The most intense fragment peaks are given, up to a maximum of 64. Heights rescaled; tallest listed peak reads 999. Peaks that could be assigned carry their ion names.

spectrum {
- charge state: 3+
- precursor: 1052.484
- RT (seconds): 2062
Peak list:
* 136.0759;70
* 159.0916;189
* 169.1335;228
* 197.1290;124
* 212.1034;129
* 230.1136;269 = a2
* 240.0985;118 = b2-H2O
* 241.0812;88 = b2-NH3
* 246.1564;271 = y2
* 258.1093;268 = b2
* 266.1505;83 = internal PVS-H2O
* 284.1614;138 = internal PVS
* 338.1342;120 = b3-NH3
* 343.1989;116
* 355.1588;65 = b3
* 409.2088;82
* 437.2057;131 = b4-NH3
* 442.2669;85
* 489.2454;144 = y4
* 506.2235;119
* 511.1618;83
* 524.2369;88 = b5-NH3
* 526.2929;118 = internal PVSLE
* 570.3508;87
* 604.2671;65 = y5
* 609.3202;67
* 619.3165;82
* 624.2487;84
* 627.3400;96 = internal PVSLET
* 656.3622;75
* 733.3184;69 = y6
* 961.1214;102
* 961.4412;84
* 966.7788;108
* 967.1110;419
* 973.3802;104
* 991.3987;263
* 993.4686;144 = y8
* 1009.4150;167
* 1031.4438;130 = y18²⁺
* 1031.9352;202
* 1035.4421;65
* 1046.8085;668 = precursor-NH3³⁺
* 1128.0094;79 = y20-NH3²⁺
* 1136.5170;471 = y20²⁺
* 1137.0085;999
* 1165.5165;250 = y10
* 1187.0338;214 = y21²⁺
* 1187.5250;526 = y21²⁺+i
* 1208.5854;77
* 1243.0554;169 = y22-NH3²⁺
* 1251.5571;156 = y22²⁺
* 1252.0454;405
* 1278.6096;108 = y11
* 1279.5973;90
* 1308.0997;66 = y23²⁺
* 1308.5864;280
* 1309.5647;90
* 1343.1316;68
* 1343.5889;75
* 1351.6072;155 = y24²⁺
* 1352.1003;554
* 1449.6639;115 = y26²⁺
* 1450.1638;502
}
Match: QEPVSLETPIGEEEDSHLGDFIEDQDAR - 99%
Theoretical neutral mass: 3154.4215 Da | Matched intensity: 46% | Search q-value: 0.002 | Termini: one end was not made by the enzyme | Order taken from the database: Q1-E2, P9-I10, G11-H17, G19-D20, F21-I22, Q25-D26, A27-R28

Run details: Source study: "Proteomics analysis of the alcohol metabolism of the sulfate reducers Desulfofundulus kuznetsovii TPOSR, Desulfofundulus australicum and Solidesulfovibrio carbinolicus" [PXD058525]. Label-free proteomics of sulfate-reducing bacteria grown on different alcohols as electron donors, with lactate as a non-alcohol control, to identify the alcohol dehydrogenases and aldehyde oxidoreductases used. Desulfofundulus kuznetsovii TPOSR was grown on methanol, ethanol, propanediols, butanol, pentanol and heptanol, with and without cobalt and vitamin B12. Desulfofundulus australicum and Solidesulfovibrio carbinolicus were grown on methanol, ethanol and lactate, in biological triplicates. Experimental condition: organism: Desulfofundulus kuznetsovii; strain: TPOSR; material: cells; genotype: wild type; treatment: electron donor: lactate (control); dose: 20 mM; time: mid-exponential phase; setting: 55 °C. Enzymatic digestion was performed using trypsin. Instrument used: Orbitrap Exploris 480. Fragmentation used: HCD.